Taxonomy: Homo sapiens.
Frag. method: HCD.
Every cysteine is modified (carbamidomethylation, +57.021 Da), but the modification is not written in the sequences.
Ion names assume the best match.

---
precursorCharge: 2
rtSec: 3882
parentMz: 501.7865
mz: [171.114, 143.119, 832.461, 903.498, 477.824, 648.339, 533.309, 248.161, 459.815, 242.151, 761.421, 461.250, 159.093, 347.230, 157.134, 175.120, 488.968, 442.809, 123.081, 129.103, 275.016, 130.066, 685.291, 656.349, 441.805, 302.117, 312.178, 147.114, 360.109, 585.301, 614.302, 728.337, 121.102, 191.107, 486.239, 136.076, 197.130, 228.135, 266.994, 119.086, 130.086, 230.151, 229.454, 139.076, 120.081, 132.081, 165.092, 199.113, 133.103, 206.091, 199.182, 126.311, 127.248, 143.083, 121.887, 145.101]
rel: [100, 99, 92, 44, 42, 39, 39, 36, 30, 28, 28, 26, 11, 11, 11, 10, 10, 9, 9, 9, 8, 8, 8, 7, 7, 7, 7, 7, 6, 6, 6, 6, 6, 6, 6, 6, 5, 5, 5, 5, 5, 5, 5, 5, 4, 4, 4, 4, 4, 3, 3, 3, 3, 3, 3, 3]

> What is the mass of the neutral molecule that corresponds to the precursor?
1001.558 Da, which is the difference m/z − 1.00728 multiplied by 2.

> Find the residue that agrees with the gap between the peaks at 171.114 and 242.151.
For a gap of 71.037, the match is alanine (A), with residue mass 71.037.

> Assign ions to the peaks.
171.114	b2
143.119	a2
832.461	y7
903.498	y8
648.339	y5
533.309	y4
248.161	y2
242.151	b3
761.421	y6
159.093	imm W
347.230	y3
129.103	y1-18
656.349	b6
302.117	internal DW
147.114	y1
486.239	internal ALDW
130.086	y1-17
230.151	y2-18
143.083	internal AA

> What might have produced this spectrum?
VAALDWVTK
Assignment confidence: confident

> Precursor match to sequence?
Error +3.9 ppm vs. calculated m/z 501.7846.

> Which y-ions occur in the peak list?
y1, y2, y3, y4, y5, y6, y7 and y8.